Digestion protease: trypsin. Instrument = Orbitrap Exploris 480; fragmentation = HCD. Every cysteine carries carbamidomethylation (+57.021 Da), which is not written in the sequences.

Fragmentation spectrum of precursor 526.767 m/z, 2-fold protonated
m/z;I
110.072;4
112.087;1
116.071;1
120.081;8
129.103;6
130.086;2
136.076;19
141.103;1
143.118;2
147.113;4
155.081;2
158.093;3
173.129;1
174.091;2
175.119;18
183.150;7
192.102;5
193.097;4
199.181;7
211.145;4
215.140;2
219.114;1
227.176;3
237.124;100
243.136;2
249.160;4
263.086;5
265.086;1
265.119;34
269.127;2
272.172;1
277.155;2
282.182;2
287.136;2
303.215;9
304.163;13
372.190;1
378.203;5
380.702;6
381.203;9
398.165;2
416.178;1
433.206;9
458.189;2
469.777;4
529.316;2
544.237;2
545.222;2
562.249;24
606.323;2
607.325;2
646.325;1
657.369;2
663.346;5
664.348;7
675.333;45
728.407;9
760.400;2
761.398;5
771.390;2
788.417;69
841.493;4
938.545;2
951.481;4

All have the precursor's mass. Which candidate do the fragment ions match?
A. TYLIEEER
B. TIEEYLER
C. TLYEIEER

The answer is A. The matched b and y ions number 9 for A, 4 for B and 7 for C.

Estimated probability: 0.99
Annotation: a2 (237.124), y6 (788.417), y5 (675.333), b2 (265.119), y4 (562.249), immonium Y (136.076), y1 (175.119), y2 (304.163), y3 (433.206), internal LI-CO (199.181), b3 (378.203), internal YL-CO (249.160), y7 (951.481), y1-NH3 (158.093), internal LI (227.176), y2-NH3 (287.136), y4-H2O (544.237), internal IE-CO (215.140), internal IE (243.136), y6-NH3 (771.390), y4-NH3 (545.222), internal YL (277.155), y3-NH3 (416.178), immonium R-NH3 (112.087)
Likely co-fragmented peptide: IPIAQTGPVR, 2+, precursor 526.32. Ions: b2 (211.145), y6 (657.369), y7 (728.407), y8 (841.493), y9 (938.545)